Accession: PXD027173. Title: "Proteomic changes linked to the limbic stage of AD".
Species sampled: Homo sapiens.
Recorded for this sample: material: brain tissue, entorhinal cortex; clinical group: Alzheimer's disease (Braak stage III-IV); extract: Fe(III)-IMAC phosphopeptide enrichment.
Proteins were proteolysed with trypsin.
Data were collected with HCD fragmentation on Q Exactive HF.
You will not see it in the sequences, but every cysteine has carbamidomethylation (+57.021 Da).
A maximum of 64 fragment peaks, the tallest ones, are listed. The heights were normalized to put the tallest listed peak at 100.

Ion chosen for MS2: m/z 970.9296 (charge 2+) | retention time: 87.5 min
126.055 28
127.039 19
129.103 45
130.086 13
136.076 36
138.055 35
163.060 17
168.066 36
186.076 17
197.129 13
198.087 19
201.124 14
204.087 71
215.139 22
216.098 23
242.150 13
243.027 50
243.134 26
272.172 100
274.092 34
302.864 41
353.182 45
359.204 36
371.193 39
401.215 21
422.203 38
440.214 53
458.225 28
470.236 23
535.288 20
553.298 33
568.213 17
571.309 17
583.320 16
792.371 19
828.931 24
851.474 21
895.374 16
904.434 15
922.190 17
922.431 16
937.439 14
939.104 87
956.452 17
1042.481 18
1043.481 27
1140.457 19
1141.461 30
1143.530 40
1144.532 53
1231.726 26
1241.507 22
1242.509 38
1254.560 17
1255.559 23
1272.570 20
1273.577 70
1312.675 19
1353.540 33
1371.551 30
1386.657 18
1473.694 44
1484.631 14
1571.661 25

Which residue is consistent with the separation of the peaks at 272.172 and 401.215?
A difference of 129.043 is observed; it matches glutamate (E), residue mass 129.043.

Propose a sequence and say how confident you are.
* EIQSLETSEDQLS[+79.9663]EPR | 0.99

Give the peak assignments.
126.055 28 unknown
127.039 19 unknown
129.103 45 unknown
130.086 13 unknown
136.076 36 unknown
138.055 35 unknown
163.060 17 unknown
168.066 36 unknown
186.076 17 unknown
197.129 13 unknown
198.087 19 unknown
201.124 14 unknown
204.087 71 unknown
215.139 22 a2
216.098 23 unknown
242.150 13 unknown
243.027 50 unknown
243.134 26 b2
272.172 100 y2
274.092 34 unknown
302.864 41 unknown
353.182 45 b3-H2O
359.204 36 unknown
371.193 39 b3
401.215 21 y3
422.203 38 unknown
440.214 53 b4-H2O
458.225 28 b4
470.236 23 y4-H3PO4
535.288 20 unknown
553.298 33 b5-H2O
568.213 17 y4
571.309 17 b5
583.320 16 y5-H3PO4
792.371 19 unknown
828.931 24 unknown
851.474 21 unknown
895.374 16 unknown
904.434 15 unknown
922.190 17 unknown
922.431 16 unknown
937.439 14 unknown
939.104 87 unknown
956.452 17 unknown
1042.481 18 y9-H3PO4
1043.481 27 unknown
1140.457 19 y9
1141.461 30 unknown
1143.530 40 y10-H3PO4
1144.532 53 y10-H3PO4 13C
1231.726 26 unknown
1241.507 22 y10
1242.509 38 unknown
1254.560 17 unknown
1255.559 23 unknown
1272.570 20 y11-H3PO4
1273.577 70 unknown
1312.675 19 unknown
1353.540 33 unknown
1371.551 30 unknown
1386.657 18 unknown
1473.694 44 unknown
1484.631 14 unknown
1571.661 25 unknown